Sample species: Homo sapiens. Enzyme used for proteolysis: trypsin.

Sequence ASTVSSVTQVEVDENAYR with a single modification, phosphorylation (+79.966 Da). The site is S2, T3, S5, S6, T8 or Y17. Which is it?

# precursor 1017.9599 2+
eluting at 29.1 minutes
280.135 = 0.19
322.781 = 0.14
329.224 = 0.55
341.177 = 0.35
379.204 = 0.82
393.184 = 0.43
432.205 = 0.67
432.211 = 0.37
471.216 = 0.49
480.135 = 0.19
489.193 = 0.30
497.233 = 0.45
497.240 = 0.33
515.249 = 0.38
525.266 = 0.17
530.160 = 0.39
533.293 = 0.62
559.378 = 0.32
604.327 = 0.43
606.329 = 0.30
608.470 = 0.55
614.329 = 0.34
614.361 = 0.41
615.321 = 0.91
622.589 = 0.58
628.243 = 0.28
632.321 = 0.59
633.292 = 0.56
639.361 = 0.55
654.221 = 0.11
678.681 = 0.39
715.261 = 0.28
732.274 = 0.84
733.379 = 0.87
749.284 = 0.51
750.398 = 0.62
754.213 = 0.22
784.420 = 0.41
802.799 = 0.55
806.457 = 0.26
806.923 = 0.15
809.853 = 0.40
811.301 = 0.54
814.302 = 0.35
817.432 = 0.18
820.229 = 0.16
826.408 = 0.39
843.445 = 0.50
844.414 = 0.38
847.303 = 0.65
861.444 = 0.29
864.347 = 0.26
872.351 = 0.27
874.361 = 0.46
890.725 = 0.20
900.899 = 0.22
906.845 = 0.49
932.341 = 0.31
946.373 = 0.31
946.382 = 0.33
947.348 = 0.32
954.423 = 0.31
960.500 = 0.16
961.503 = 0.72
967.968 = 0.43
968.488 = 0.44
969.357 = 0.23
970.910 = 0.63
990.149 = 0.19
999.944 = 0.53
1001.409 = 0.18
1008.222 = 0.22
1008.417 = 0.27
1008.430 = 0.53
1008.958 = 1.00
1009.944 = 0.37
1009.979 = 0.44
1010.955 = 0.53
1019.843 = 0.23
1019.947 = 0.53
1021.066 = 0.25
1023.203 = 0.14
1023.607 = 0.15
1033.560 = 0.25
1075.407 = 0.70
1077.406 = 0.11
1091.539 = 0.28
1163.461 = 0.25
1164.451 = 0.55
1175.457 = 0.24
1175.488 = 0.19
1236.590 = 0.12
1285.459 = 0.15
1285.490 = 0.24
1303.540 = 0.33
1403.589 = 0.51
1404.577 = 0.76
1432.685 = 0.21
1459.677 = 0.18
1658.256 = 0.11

The modification is located at Y17, i.e. ASTVSSVTQVEVDENAY(+79.97)R. Supporting ion data: y5 at 732.274, b8 at 733.379 and y8 at 1075.407. Fit: Y17, not T8. Localization to Y17 is in line with y5 at 732.274, b8 at 733.379 and y8 at 1075.407; localization to S6 is not. There is a fit between y5 at 732.274, b8 at 733.379 and y8 at 1075.407 and Y17, and none between y5 at 732.274, b8 at 733.379 and y8 at 1075.407 and S5.

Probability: 99%
Fragment matches:
- 489.193: y3
- 732.274: y5
- 847.303: y6
- 946.373: y7
- 1075.407: y8
- 1403.589: y11
- 632.321: b7
- 733.379: b8
- 861.444: b9
- 960.500: b10
- 1432.685: b14
- 1285.490: y10-NH3
- 341.177: b4-H2O
- 515.249: b6-H2O
- 844.414: b9-NH3
- 1008.958: parent-H2O²⁺